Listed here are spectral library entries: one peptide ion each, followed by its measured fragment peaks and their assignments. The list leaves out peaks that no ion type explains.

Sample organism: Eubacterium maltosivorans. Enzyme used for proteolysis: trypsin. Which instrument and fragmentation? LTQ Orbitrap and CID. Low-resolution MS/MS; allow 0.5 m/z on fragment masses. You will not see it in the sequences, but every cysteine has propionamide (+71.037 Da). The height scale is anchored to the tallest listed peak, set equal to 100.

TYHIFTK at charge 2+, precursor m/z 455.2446
147.0 11 y1
237.1 93 a2
265.0 25 b2
323.5 94 y5++
395.3 13 y3
402.3 27 b3
404.9 24 y6++
446.6 100 p-H2O++
508.3 29 y4
645.3 98 y5
646.5 30 y5 13C
763.2 19 b6
Assignment confidence: 98%